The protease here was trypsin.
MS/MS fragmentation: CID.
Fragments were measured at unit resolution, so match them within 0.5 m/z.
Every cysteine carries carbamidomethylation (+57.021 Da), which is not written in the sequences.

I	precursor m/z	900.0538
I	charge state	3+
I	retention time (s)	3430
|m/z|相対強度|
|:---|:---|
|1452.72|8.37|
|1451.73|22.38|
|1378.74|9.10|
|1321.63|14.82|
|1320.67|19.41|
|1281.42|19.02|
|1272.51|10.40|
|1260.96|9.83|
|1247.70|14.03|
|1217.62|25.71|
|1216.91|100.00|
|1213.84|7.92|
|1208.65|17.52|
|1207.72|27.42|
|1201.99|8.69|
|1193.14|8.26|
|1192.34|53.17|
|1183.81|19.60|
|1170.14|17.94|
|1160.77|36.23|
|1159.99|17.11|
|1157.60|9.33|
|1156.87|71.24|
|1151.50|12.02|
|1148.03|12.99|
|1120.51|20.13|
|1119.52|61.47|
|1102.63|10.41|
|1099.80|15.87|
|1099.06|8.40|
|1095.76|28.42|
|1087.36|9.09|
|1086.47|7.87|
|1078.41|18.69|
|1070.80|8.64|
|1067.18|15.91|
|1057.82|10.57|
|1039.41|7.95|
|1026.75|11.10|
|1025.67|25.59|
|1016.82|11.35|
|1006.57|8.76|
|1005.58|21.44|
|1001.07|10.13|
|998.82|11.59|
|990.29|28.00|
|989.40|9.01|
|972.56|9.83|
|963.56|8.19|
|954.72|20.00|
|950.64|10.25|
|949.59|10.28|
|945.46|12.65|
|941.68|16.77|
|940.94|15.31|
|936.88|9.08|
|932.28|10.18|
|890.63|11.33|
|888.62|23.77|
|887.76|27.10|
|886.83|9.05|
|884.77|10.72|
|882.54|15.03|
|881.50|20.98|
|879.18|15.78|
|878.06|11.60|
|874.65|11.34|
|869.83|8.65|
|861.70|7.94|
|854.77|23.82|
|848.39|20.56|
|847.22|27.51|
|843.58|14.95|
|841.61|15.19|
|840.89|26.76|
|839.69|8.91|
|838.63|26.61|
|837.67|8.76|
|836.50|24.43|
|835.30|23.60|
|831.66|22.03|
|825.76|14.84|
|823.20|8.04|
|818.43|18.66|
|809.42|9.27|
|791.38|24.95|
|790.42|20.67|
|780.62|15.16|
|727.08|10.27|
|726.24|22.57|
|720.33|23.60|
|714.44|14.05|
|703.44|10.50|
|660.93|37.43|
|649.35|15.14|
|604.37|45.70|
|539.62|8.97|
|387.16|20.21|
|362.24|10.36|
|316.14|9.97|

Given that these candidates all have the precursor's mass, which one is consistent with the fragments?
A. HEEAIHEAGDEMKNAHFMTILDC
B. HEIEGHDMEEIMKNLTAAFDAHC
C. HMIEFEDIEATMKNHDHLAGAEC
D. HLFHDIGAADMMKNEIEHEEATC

Candidate B. How many b and y ions does each candidate match? 5 for A, 36 for B, 3 for C and 6 for D.

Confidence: 99%
Fragment assignments: 316.14 [y2 +HC], 387.16 [y3 +A], 649.35 [y5 +FD], 720.33 [y6 +A], 791.38 [y7 +A], 1005.58 [y9 +LT], 1119.52 [y10 +N], 1247.70 [y11 +K], 1378.74 [y12 +M], 940.94 [y16++], 1067.18 [y18++ +HD], 1095.76 [y19++ +G], 1159.99 [y20++ +E], 1216.91 [y21++ +I], 703.44 [b6], 818.43 [b7 +D], 1078.41 [b9 +ME], 604.37 [b10++ +E], 1320.67 [b11 +I], 660.93 [b11++], 1451.73 [b12 +M], 954.72 [b16++], 1025.67 [b18++ +AA], 1099.06 [b19++ +F], 1156.87 [b20++ +D], 1192.34 [b21++ +A], 1086.47 [y19-H2O++], 362.24 [b3-H2O], 790.42 [b13++ or a7], 1006.57 [y9 iso1], 1120.51 [y10 iso1], 1321.63 [b11 iso1], 1452.72 [b12 iso1]